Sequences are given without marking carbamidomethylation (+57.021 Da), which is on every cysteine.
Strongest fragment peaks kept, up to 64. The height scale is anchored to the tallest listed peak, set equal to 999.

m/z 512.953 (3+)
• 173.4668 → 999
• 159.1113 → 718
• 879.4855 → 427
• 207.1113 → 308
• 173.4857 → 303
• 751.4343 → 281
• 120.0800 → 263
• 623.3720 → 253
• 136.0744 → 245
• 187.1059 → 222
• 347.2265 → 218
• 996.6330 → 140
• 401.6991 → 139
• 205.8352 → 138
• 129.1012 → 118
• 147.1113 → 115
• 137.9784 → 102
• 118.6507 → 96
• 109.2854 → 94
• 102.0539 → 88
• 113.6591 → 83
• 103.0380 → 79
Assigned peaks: 147.1113 -> y1, 347.2265 -> y3, 623.3720 -> y5, 751.4343 -> y7, 879.4855 -> y9, 187.1059 -> b2, 129.1012 -> y1-H2O, 159.1113 -> a2, 136.0744 -> imm. Y
Rank 1: SVIGMAVGAGAYILSK
How sure: 90%
Other candidates: n/a
Formula: C69H117N17O20S
Calculated monoisotopic mass: 1535.8382 Da
Cleavages seen: 6 of 15
Precursor neutral mass: 1535.837 Da

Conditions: Organism: Labeo rohita. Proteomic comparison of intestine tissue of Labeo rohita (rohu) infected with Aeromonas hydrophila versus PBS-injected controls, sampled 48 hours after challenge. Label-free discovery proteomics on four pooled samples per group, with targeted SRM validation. Sample conditions: material: intestine tissue; treatment: vehicle (PBS injection); time: 48 hours post infection. Proteolysis was carried out with trypsin. Peptides were fragmented with HCD and the spectra were recorded on Orbitrap Fusion.